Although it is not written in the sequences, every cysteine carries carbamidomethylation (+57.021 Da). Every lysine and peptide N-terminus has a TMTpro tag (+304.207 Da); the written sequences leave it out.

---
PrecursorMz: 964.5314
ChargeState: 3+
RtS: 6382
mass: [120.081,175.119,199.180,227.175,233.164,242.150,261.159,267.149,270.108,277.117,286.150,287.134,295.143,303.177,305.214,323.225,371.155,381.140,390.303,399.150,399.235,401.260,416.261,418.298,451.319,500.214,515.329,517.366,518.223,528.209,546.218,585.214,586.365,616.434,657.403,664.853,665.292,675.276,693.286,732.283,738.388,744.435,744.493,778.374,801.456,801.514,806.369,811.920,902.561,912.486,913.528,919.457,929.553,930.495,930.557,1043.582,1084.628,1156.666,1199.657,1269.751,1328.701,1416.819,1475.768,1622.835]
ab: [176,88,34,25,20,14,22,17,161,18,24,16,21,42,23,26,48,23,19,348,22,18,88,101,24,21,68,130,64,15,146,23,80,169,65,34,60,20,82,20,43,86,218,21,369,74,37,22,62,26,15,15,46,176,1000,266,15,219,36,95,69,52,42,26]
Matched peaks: 175.119 y1 | 303.177 y2 | 416.261 y3 | 515.329 y4 | 586.365 y5 | 657.403 y6 | 744.435 y7 | 801.456 y8 | 930.495 y9 | 1043.582 y10 | 1156.666 y11 | 1269.751 y12 | 1416.819 y13 | 418.298 b1 | 517.366 b2 | 616.434 b3 | 744.493 b4 | 801.514 b5 | 930.557 b6 | 1084.628 b8 | 1199.657 b9 | 1328.701 b10 | 1475.768 b11 | 1622.835 b12 | 286.150 y2-NH3 | 399.235 y3-NH3 | 912.486 y9-H2O | 913.528 b6-NH3 | 390.303 a1 | 902.561 a6 | 199.180 internal-II-CO | 227.175 internal-II | 233.164 internal-FI-CO | 242.150 internal-LQ | 261.159 internal-FI | 267.149 internal-FF-CO | 270.108 internal-PGD | 277.117 internal-EF | 287.134 internal-GSAA | 295.143 internal-FF | 399.150 internal-EPGD | 546.218 internal-PGDEF | 693.286 internal-PGDEFF | 120.081 Imm-F | 305.214 cleaved tag
Peptide: IVVQGEPGDEFFIILEGSAAVLQR (high)
Elemental formula: C126[13C]7H212N30[15N]2O39; Theoretical neutral mass: 2890.5765 Da; Backbone bonds with an ion: 22 of 23; Protein match: cAMP-dependent protein kinase type I-alpha regulatory subunit (PRKAR1A, P10644); Organism: Homo sapiens; Order not shown by the fragments: P7-G8

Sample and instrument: Organism: Homo sapiens. Peptides were generated by digestion with trypsin. The spectra come from Orbitrap Exploris 480, and fragmentation was by HCD.